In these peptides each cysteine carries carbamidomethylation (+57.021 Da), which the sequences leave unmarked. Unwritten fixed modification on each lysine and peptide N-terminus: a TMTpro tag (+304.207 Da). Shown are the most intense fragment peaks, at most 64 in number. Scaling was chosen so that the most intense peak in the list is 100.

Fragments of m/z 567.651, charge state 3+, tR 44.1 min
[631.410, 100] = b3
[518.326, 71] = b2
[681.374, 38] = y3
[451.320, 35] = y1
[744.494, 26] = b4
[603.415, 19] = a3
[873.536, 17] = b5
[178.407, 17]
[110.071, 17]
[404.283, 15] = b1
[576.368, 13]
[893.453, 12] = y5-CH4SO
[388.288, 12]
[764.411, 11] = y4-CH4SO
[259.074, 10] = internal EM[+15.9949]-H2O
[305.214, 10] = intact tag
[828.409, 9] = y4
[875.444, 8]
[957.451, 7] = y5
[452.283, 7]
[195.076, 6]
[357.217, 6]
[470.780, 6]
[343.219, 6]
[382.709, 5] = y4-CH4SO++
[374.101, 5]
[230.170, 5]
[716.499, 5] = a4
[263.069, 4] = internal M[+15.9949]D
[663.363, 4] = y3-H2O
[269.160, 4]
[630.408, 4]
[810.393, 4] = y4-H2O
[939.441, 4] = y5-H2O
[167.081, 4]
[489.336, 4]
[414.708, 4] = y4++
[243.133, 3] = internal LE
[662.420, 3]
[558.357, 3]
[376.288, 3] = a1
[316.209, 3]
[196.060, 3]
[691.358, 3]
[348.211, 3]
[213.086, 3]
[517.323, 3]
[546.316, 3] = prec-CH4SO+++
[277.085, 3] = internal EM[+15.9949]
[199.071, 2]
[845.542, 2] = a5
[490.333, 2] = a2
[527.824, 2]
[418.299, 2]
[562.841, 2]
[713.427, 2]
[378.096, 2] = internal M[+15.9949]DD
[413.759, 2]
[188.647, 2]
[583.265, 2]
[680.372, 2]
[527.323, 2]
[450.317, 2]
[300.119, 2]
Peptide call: VNLLEM[+15.9949]DDK (very strong, 99%)
Mods: oxidation on M6
Calculated monoisotopic mass: 1699.9312 Da
Matched intensity: 72%
Bond coverage: 7 of 8
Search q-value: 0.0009
Source protein: Serine/threonine-protein kinase Chk1 (CHEK1, O14757)
Position in protein: 428-436
Protein's organism: Homo sapiens
Observed mass: 1699.931 Da

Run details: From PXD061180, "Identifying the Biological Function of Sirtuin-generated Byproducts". The sample is from Homo sapiens. Sample details: strain: HCT116; material: cell lysate; extract: soluble fraction after 48-58 °C heat gradient; multiplexed treatments: water control, O-acetyl-ADP-ribose, ADP-ribose, nicotinamide, NAD, AMP (1 mM each). The proteins had been digested by trypsin. Spectra were acquired by HCD fragmentation; the instrument was Orbitrap Fusion Lumos.